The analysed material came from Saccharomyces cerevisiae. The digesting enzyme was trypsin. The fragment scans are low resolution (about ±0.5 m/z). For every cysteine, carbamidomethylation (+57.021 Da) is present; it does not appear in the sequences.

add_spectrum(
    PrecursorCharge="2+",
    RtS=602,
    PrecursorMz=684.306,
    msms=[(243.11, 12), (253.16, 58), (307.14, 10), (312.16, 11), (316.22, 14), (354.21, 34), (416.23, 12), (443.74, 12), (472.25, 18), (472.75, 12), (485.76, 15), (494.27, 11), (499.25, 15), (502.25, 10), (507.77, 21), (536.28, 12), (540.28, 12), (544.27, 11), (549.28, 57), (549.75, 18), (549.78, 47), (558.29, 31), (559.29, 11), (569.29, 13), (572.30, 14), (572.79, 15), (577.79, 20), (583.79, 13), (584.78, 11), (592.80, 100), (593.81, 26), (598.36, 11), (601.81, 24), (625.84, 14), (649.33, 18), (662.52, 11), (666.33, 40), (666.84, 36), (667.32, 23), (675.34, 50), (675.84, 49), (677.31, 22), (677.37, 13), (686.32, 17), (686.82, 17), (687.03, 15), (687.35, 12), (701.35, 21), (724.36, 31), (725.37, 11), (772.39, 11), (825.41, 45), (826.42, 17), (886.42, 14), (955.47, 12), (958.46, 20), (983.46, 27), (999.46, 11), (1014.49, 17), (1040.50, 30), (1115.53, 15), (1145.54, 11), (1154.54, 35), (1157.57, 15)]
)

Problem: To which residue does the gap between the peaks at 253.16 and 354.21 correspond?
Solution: Gap 101.05: threonine (T), residue mass 101.05.

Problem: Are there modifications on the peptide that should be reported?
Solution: None.

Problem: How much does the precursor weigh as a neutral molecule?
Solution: Evaluating 2 × (m/z − 1.00728) gives 1366.597 Da.

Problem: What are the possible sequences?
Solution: VGKGDDEANGATSF
Reliability: 0.99

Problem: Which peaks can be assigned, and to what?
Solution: 253.16 is y(2); 675.34 is p-H2O^2+; 354.21 is y(3); 558.29 is b(12)^2+; 667.32 is y(7); 701.35 is b(7); 649.33 is y(7)-H2O; 1014.49 is b(11); 1115.53 is b(12); 886.42 is b(9); 572.30 is b(6); 544.27 is a(6); 772.39 is b(8)

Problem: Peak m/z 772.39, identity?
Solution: The signal at m/z 772.39 is annotated b(8): the first 8 residues (VGKGDDEA), charge 1+.

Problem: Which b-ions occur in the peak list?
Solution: b6, b7, b8, b9, b11 and b12.